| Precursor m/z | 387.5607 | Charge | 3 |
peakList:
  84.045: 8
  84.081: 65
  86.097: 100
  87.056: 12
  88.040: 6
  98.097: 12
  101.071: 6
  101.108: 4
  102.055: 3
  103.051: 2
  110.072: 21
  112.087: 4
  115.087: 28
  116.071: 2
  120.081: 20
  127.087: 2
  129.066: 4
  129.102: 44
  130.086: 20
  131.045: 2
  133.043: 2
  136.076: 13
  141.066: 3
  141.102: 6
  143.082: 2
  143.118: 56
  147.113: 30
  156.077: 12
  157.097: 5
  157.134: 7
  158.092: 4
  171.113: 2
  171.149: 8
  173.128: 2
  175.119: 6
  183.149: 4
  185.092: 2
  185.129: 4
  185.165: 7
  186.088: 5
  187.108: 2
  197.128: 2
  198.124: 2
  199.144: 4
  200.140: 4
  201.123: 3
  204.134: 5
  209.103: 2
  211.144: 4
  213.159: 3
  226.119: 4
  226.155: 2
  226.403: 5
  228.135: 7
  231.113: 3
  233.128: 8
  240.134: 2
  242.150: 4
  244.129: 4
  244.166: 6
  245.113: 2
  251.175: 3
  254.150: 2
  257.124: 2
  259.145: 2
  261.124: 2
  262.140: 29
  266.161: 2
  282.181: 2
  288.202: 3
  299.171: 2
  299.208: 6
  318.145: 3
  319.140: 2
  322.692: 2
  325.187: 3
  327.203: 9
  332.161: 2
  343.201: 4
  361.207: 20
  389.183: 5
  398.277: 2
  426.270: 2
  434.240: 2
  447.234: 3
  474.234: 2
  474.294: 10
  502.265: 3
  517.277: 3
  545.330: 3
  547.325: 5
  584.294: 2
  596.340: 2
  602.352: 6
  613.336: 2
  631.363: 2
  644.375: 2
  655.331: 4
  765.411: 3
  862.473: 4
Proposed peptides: {"[Carbamidomethyl]-LKPYGALVDK": "favoured", "LK[Carbamidomethyl]PYGALVDK": "outside chance"}
Protein match: Collagen alpha-1(VI) chain (COL6A1, P12109) | Residues: 52-61
Labelled peaks for the leading candidate: y1 147.113; y2 262.140; y3 361.207; y4 474.294; y5 545.330; y6 602.352; y7 765.411; y8 862.473; b1 171.113; b2 299.208; y1-H2O 129.102; y1-NH3 130.086; y2-H2O 244.129; y2-NH3 245.113; y3-H2O 343.201; b2-NH3 282.181; b2-H2O 2+ 141.102; a1 143.118; internal GA-CO 101.071; internal GA 129.066; internal AL-CO 157.134; internal AL 185.129; internal LV-CO 185.165; internal LV 213.159; internal KP 226.155; internal PY-CO 233.128; internal GAL 242.150; internal PY 261.124; internal PYG 318.145; internal PYGA 389.183; internal PYGAL 502.265; immonium K-NH3 84.081; immonium L/I 86.097; immonium D 88.040; immonium K 101.108; immonium Y 136.076

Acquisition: The sample was prepared from Homo sapiens. Sample details: material: Achilles tendon biopsy; clinical group: acute Achilles tendon rupture; method: C18 nanoLC, Q Exactive HF, data-dependent HCD. The protein sample was treated with trypsin for digestion. Note that fragmentation was by HCD.